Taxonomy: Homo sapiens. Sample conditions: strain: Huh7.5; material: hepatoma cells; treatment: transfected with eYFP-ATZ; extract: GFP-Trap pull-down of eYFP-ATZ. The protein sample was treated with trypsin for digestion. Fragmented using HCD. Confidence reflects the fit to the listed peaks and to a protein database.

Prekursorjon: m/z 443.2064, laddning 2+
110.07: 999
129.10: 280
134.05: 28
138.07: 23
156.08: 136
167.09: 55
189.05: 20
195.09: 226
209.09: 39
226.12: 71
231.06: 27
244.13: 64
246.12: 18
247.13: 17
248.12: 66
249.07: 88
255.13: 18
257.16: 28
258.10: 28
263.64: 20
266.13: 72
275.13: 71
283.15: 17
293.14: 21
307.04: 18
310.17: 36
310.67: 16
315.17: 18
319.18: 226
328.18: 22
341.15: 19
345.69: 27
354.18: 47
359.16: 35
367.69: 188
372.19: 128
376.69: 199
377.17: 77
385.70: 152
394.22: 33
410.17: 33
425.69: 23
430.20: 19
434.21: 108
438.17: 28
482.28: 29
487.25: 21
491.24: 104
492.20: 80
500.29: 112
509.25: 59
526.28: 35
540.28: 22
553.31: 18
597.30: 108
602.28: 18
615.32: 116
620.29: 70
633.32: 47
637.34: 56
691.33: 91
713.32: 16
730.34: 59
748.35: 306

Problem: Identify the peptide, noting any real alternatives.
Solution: HGAKDKDD
Probability correct: 0.99

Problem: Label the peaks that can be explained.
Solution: {"110.07": "Imm-H", "748.35": "y7", "195.09": "b2", "319.18": "b6^2", "376.69": "b7^2", "367.69": "b7-H2O^2", "372.19": "int(GAKD)", "434.21": "parent-H2O^2", "491.24": "b5-H2O", "691.33": "y6", "249.07": "y2", "492.20": "y4", "266.13": "b3", "620.29": "y5", "248.12": "b3-H2O", "244.13": "int(KD)", "730.34": "y7-H2O", "509.25": "b5", "637.34": "b6", "167.09": "a2", "310.17": "b6-H2O^2", "359.16": "y3-H2O", "394.22": "b4", "257.16": "int(GAK)", "134.05": "y1", "231.06": "y2-H2O", "487.25": "int(KDKD)", "246.12": "b5-H2O^2", "255.13": "b5^2", "315.17": "int(AKD)", "602.28": "y5-H2O", "310.67": "b6-NH3^2"}

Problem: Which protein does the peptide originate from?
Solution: Myosin regulatory light polypeptide 9 (MYL9, P24844), residues 165 to 172; it is shared, with other genes numbering 2.